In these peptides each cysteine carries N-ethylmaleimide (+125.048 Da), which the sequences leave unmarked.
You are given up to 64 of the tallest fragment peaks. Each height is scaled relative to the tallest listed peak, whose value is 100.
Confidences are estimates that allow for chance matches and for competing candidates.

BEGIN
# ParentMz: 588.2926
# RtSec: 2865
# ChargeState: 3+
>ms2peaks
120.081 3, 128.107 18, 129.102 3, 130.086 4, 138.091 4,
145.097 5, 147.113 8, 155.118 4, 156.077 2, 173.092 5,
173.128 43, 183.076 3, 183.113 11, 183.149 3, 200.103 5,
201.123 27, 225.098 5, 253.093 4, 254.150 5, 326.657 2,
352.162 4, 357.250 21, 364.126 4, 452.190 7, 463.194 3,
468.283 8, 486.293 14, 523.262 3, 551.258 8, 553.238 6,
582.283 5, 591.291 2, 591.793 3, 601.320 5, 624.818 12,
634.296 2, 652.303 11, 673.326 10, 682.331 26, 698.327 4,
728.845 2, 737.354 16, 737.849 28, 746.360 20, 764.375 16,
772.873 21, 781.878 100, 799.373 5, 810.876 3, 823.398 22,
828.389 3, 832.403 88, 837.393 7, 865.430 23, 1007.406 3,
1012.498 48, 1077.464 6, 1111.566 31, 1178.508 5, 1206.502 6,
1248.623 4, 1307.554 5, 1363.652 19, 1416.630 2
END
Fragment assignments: 147.113: y1+; 357.250: y3+; 486.293: y4+; 601.320: y5+; 865.430: y7+; 1012.498: y8+; 1111.566: y9+; 1248.623: y10+; 624.818: y10++; 1363.652: y11+; 682.331: y11++; 746.360: y12++; 781.878: y13++; 832.403: y14++; 201.123: b2+; 652.303: b6+; 326.657: b6++; 129.102: y1-H2O+; 130.086: y1-NH3+; 468.283: y4-H2O+; 673.326: y11-H2O++; 737.354: y12-H2O++; 737.849: y12-NH3++; 772.873: y13-H2O++; 823.398: y14-H2O++; 183.113: b2-H2O+; 254.150: b3-H2O+; 634.296: b6-H2O+; 173.128: a2+; 145.097: internal TA-CO; 173.092: internal TA; 200.103: internal AQ; 225.098: internal N[Deamidated]H-CO; 253.093: internal N[Deamidated]H; 352.162: internal N[Deamidated]HV; 452.190: internal AQN[Deamidated]H; 120.081: Imm-F
Candidate: VTAQN[Deamidated]HVFTYDEPIK - firm
Mass error: -0.8 ppm
Observed mass: 1761.856 Da
Stretches of unproven order: T9-Y10, P13-I14

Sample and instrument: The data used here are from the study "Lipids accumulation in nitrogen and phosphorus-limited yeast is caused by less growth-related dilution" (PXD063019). The study's record names Yarrowia lipolytica and Rhodotorula toruloides. Conditions of this sample: strain: IFO0880; material: cells; method: label-free data-dependent acquisition, Orbitrap Fusion Lumos. Protein cleavage by trypsin. Acquired with HCD fragmentation.